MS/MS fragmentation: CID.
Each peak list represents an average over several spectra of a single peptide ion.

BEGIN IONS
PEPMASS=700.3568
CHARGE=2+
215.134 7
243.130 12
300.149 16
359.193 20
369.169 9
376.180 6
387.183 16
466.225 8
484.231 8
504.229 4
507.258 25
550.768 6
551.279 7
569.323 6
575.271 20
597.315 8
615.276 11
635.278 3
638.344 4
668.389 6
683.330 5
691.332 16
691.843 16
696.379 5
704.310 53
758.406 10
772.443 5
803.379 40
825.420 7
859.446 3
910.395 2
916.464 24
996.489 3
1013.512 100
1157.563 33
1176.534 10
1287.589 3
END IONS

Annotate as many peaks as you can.
215.13 a2; 243.13 b2; 300.15 b3; 359.19 a4; 369.17 b4-H2O; 376.18 y3; 387.18 b4; 466.23 b5-H2O; 484.23 b5; 504.23 y4; 507.26 y9^2+; 550.77 y10^2+; 551.28 y10^2+ isotope; 569.32 a6; 575.27 y5; 597.32 b6; 638.34 PLVEAQ internal; 668.39 a7; 691.33 precursor-H2O^2+; 691.84 precursor-NH3^2+; 696.38 b7; 704.31 y6; 803.38 y7; 825.42 b8; 916.46 y8; 996.49 y9-NH3; 1013.51 y9; 1157.56 y11

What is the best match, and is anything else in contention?
LEGSPLVEAQNDK
Confidence: very strong, 99%

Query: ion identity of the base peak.
It is y9 at m/z 1013.512: the last 9 residues (PLVEAQNDK), charge 1+.